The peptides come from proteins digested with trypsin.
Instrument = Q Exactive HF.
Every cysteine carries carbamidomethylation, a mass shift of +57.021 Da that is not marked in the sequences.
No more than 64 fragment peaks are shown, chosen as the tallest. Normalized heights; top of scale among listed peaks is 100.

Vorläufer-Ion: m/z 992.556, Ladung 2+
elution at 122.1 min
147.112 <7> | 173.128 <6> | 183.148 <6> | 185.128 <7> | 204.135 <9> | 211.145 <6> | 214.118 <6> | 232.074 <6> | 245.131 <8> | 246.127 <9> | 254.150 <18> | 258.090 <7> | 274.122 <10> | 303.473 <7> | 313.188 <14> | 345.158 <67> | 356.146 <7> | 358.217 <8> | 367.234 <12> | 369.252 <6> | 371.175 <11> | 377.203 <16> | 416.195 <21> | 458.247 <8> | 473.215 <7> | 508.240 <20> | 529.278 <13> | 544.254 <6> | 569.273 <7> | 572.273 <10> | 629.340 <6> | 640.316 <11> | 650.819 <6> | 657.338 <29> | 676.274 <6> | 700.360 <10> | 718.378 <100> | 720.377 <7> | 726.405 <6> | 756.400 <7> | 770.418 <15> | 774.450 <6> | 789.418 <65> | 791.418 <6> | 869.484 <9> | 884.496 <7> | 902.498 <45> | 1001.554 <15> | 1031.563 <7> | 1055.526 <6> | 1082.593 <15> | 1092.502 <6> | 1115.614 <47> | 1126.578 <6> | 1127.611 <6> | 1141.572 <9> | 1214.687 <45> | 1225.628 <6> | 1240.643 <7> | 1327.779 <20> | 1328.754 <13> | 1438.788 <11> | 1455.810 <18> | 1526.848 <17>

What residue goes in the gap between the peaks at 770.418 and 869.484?
Observed 99.066, residue mass 99.068, matched to valine (V).

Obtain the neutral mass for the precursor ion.
From (m/z − 1.00728) × 2 we get 1983.097 Da.

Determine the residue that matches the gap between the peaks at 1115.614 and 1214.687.
A gap of 99.073 fits valine (V), residue mass 99.068.

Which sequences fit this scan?
IACLAQLVNVIAPIMTEK
Assignment confidence: near certain

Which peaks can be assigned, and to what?
mz,ion
147.112,y1
183.148,internal-PI-CO
185.128,b2
211.145,internal-PI
214.118,internal-VN
232.074,internal-AC
245.131,internal-IM
246.127,internal-CL-CO
274.122,internal-CL
313.188,internal-LAQ
345.158,b3
377.203,y3
416.195,internal-ACLA
458.247,b4
473.215,internal-CLAQ
508.240,y4
529.278,b5
572.273,internal-PIMTE
629.340,a6
640.316,b6-NH3
657.338,b6
700.360,y6-H2O
718.378,y6
770.418,b7
789.418,y7
869.484,b8
884.496,y8-H2O
902.498,y8
1001.554,y9
1082.593,b10
1115.614,y10
1214.687,y11
1327.779,y12
1438.788,y13-NH3
1455.810,y13
1526.848,y14

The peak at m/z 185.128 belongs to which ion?
The ion observed at m/z 185.128 is b2. It represents the first 2 residues (IA), charge 1+.